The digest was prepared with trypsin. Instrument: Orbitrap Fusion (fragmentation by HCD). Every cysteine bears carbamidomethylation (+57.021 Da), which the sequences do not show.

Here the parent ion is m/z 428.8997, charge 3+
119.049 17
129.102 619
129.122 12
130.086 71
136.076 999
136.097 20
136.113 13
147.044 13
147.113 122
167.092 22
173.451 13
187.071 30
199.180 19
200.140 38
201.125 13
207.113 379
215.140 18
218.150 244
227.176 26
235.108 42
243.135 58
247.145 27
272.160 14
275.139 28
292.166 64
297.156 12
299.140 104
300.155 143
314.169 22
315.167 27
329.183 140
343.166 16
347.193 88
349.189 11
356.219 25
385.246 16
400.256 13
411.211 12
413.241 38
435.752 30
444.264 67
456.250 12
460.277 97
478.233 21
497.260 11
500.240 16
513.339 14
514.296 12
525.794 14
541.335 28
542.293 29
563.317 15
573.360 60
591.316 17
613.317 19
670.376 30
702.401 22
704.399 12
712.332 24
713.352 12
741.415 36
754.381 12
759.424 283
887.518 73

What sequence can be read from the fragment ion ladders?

The precursor is at m/z 428.8997, its charge is 3+, and its neutral mass is 1283.677 Da.

y ions in order from the C-terminus, measured from water plus a proton (19.018):
y1 147.113: +128.095 = K
y2 218.150: +71.037 = A
y3 347.193: +129.043 = E
y4 460.277: +113.084 = L/I
y5 573.360: +113.083 = L/I
y6 702.401: +129.041 = E
y7 759.424: +57.023 = G
y8 887.518: +128.094 = K
What remains between the final y ion and the whole peptide (MH+)? 397.17 = a stretch of undetermined residues

Beginning at a proton (1.007), read the b ions from the N-terminus:
b2 235.108: +234.101 = a gap that may be A + Y, or F + S, or H + P (this step gives no order)
b ion 712.332: +477.224 = a stretch of undetermined residues

The complement of y 887.518 lies 163.07 from b 235.108: Y

These steps get as far as (234.101 Da)YKGELLEAK, leaving the gaps open. L = Leu or Ile.

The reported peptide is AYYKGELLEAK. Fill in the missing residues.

Gap 234.101 -> AY (234.100)
Peptide mass: 1283.676 Da (calculated).

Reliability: high, 99%
Fragment annotation:
  136.076 imm(Y)
  129.102 y1-H2O
  207.113 a2
  759.424 y7
  218.150 y2
  300.155 GEL internal
  329.183 y3-H2O
  147.113 y1
  460.277 y4
  347.193 y3
  887.518 y8
  130.086 y1-NH3
  444.264 y8²⁺
  292.166 YK internal
  573.360 y5
  243.135 EL internal
  235.108 b2
  413.241 GELL internal
  200.140 y2-H2O
  741.415 y7-H2O
  435.752 y8-NH3²⁺
  187.071 GE internal
  315.167 KGE internal
  227.176 LL internal
  356.219 ELL internal
  712.332 b6
  314.169 LEA internal
  702.401 y6
  478.233 YKGE internal
  199.180 LL-CO internal
  215.140 EL-CO internal
  525.794 y9²⁺
  201.125 y2-NH3
  297.156 KGE-H2O internal
  349.189 YKG internal